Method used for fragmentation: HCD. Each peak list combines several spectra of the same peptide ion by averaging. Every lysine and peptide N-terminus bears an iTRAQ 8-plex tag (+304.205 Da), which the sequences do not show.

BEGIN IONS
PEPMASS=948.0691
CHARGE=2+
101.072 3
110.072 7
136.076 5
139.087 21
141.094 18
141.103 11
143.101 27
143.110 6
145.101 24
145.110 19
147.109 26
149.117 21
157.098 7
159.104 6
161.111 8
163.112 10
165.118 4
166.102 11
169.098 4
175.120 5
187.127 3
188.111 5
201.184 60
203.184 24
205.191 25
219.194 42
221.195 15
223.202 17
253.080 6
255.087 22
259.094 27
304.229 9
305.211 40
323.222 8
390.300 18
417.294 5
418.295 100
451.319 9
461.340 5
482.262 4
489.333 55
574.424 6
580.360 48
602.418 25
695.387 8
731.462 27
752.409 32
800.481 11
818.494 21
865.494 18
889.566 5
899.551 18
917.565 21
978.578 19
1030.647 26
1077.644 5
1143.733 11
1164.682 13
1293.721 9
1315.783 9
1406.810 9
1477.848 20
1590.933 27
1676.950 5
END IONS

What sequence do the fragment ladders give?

The precursor ion (m/z 948.0691, charge 2+) has a neutral mass of 1894.124 Da.

y ladder from the C-terminus, baseline water + proton = 19.018:
y2 580.360: +561.342 = a mass that would fit E + K(+304.21)
y3 695.387: +115.027 = D
y4 752.409: +57.022 = G
y5 865.494: +113.085 = L/I
y6 978.578: +113.084 = L/I
y7 1077.644: +99.066 = V
y8 1164.682: +87.038 = S
y9 1293.721: +129.039 = E
y10 1406.810: +113.089 = L/I
y11 1477.848: +71.038 = A
Gap between the last y ion and the whole peptide (MH+): 417.28 = L/I with the terminal +304.21

b series, N-terminal end first, starting from the mass of a proton (1.007):
b1 418.295: +417.288 = L/I with the terminal +304.21
b2 489.333: +71.038 = A
b3 602.418: +113.085 = L/I
b4 731.462: +129.044 = E
b5 818.494: +87.032 = S
b6 917.565: +99.071 = V
b7 1030.647: +113.082 = L/I
b8 1143.733: +113.086 = L/I
b10 1315.783: +172.050 = a mass that would fit D + G
MH+ less water exceeds the last b ion by 561.34, corresponding to a mass that would fit E + K(+304.21)

So far the sequence reads LALESVLLGD[561.342], with masses in place of the unread parts. Read L as L or I.

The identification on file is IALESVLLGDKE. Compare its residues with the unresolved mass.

K[+304.2054]E accounts for the 561.342 gap (calc. 561.343).
The peptide's calculated mass is 1894.124 Da.

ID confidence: 0.99
Identified fragments:
b1 418.295
b2 489.333
y2 580.360
cleaved tag 305.211
y4 752.409
b4 731.462
b7 1030.647
b3 602.418
b5 818.494
b6 917.565
y11 1477.848
y6 978.578
y5 865.494
b6-H2O 899.551
a1 390.300
y8 1164.682
b8 1143.733
b5-H2O 800.481
b10 1315.783
y9 1293.721
y10 1406.810
y3 695.387
a3 574.424
y7 1077.644
a6 889.566
a2 461.340